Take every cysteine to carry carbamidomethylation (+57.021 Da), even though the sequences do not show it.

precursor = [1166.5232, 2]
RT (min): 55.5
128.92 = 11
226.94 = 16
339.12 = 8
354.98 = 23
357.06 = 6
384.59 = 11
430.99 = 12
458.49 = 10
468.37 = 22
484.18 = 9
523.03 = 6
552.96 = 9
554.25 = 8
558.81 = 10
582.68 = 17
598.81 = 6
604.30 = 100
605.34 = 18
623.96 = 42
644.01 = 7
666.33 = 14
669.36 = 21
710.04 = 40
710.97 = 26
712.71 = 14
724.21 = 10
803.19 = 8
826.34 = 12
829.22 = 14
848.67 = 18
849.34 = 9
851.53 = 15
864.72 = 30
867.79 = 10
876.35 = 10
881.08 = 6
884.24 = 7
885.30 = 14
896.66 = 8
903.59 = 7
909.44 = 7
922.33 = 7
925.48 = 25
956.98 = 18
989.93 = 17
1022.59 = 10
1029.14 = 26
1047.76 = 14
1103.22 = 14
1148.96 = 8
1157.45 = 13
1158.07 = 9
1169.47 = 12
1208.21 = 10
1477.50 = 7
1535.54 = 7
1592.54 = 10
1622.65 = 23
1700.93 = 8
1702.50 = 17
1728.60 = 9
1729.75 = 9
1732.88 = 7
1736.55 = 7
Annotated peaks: 128.92 (y(1)-H2O), 354.98 (b(3)), 484.18 (b(4)), 604.30 (y(5)), 605.34 (y(5) iso1), 710.04 (b(6)), 724.21 (y(6)-NH3 or b(13) 2+), 864.72 (b(16) 2+), 885.30 (y(8)), 956.98 (b(18) 2+ or b(8)), 1029.14 (y(10)), 1157.45 (parent-H2O 2+), 1535.54 (y(14)), 1622.65 (y(15)), 1728.60 (b(16)), 1729.75 (b(16) iso1)
Best match: KPEELLSCADCGSSGHPSCLK
Probability: 0.90
PTMs: only the fixed ones; Monoisotopic mass: 2331.0294 Da; Precursor error: +1.1 ppm; Cleavages seen: 7 of 20; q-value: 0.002; From protein: Histone acetyltransferase KAT6B (Kat6b, Q8BRB7); Species: Mus musculus

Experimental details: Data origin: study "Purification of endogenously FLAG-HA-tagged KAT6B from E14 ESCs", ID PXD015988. The specimen is from Mus musculus. Experimental condition: strain: E14 embryonic stem cells; material: nuclear extract; genotype: endogenous N-terminal FLAG-HA-tagged Kat6b; treatment: FLAG affinity purification, bait KAT6B; extract: anti-FLAG pull-down eluate, in-gel trypsin digest. Cleavage enzyme: trypsin. Instrument = Orbitrap Fusion Lumos; fragmentation = HCD. Low-resolution MS/MS; allow 0.5 m/z on fragment masses.